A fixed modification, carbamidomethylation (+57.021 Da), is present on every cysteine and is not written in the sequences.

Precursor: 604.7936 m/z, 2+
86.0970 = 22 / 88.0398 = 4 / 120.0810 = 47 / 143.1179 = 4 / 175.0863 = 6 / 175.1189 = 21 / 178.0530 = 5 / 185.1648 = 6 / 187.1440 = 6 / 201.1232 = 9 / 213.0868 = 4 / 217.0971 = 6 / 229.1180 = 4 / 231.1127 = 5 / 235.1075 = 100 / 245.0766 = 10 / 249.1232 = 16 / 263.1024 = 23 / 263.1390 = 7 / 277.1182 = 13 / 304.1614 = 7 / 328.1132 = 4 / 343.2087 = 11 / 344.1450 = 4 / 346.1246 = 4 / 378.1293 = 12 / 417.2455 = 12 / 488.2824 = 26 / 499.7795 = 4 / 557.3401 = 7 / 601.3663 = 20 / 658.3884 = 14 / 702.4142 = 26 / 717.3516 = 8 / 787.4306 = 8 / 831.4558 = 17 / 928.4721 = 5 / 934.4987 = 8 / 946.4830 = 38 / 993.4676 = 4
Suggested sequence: DFDETLALER
Posterior probability: 99%
Formula: C52H81N13O20 | Theoretical neutral mass: 1207.5721 Da | Error: +0.5 ppm | Explained intensity: 71% | Backbone bonds with an ion: 8 of 9 | Measured neutral mass: 1207.573 Da | Stretches of unproven order: D1-F2
Ion assignments: 86.0970 imm(L/I), 88.0398 a1, 120.0810 imm(F), 175.1189 y1, 235.1075 a2, 245.0766 internal DE, 263.1024 b2, 304.1614 y2, 328.1132 internal DET-H2O, 346.1246 internal DET, 378.1293 b3, 417.2455 y3, 488.2824 y4, 601.3663 y5, 702.4142 y6, 831.4558 y7, 928.4721 y8-H2O, 946.4830 y8

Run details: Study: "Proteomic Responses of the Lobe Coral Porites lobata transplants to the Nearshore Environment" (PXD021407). The sample was taken from Porites lobata. Reciprocal transplant experiment with lobe coral colonies from a polluted nearshore site and a less polluted offshore site, testing whether the populations are locally adapted. Fragments of three colonies per population were back- or cross-transplanted for 30 days (4 origin-by-site treatments) and the coral host proteome was compared. Recorded for this sample: material: coral fragment; extract: host S9 post-mitochondrial protein fraction, tryptic digest. Digested with trypsin. The measurements used Q Exactive as the mass spectrometer and HCD for fragmentation.